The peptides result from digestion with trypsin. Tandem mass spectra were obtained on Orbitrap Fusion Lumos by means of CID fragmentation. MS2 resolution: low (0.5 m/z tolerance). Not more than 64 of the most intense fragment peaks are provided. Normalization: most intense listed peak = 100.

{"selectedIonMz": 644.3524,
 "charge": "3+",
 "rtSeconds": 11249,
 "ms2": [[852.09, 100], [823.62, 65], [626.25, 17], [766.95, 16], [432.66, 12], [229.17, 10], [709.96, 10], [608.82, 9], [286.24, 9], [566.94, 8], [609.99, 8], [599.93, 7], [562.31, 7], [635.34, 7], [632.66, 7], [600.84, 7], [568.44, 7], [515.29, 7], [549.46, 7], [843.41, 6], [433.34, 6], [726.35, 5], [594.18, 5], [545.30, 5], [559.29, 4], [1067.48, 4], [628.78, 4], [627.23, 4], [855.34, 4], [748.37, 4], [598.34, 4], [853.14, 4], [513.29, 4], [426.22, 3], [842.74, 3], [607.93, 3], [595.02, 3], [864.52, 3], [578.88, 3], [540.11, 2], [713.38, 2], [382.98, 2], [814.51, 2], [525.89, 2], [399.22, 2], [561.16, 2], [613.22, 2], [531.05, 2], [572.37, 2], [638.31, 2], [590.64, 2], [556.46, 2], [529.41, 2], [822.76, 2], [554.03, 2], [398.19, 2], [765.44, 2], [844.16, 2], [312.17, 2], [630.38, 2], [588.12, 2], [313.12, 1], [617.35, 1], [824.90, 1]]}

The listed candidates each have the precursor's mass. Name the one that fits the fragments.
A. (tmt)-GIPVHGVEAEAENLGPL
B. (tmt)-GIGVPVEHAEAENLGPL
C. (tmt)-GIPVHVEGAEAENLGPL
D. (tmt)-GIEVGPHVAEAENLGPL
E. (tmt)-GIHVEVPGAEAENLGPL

E - (tmt)-GIHVEVPGAEAENLGPL. How many b and y ions does each candidate match? 13 for A, 16 for B, 13 for C, 15 for D and 18 for E.

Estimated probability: 0.99
Identified fragments: 229.17 -> y2; 286.24 -> y3; 399.22 -> y4; 432.66 -> b6^2; 513.29 -> y5; 545.30 -> b9^2; 709.96 -> b12^2; 713.38 -> y7; 823.62 -> b14^2; 852.09 -> b15^2; 864.52 -> b6; 1067.48 -> y11